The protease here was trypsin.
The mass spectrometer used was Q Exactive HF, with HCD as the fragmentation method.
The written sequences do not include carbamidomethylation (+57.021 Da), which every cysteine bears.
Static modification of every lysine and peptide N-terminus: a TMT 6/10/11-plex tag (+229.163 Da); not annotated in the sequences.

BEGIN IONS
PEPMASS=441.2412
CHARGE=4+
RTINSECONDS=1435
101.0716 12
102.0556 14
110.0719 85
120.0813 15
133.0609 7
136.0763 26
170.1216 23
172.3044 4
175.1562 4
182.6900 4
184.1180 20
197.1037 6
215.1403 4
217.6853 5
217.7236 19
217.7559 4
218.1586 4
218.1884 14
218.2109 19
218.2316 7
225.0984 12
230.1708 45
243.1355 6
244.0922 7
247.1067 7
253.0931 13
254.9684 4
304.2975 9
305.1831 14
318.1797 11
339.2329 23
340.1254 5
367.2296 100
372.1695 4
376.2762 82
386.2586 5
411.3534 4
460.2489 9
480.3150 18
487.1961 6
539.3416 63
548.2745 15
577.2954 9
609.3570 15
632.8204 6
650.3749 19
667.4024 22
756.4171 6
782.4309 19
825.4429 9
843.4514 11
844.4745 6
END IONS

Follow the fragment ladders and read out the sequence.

Precursor m/z = 441.2412, charge = 4+, neutral mass = 1760.936 Da.

From the C-terminus, the y series, with water plus one proton (19.018) as its origin:
y1 376.2762: +357.2584 = K(+229.16)
y2 539.3416: +163.0654 = Y
y3 667.4024: +128.0608 = Q
y4 782.4309: +115.0285 = D
Going from the last y ion to the whole peptide (MH+): 979.51 = an unresolved gap

Series: b; read from: N-terminus; start: a proton (1.007):
b1 367.2296: +366.2223 = H with the terminal +229.16
b2 480.3150: +113.0854 = L/I
b3 609.3570: +129.0420 = E
b4 756.4171: +147.0601 = F
b5 843.4514: +87.0343 = S

b 843.4514 plus y 782.4309 differs from the neutral mass plus two protons by 137.07 = H

The peptide HLEFSHDQYK is the match, with a theoretical mass of 1760.925 Da. The mass differences alone cannot distinguish L from I.

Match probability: 99%
Ions assigned:
101.0716,imm Q
102.0556,imm E
110.0719,imm H
120.0813,imm F
136.0763,imm Y
184.1180,b1++
197.1037,internal-SH-CO
215.1403,internal-LE-CO
225.0984,internal-SH
230.1708,intact tag
243.1355,internal-LE
244.0922,internal-DQ
253.0931,internal-HD
305.1831,b3++
339.2329,a1+
340.1254,internal-SHD
367.2296,b1+
372.1695,internal-FSH
376.2762,y1+
460.2489,y5++
480.3150,b2+
487.1961,internal-FSHD
539.3416,y2+
548.2745,b7++
577.2954,y7++
609.3570,b3+
632.8204,y8-H2O++
650.3749,y3-NH3+
667.4024,y3+
756.4171,b4+
782.4309,y4+
825.4429,b5-H2O+
843.4514,b5+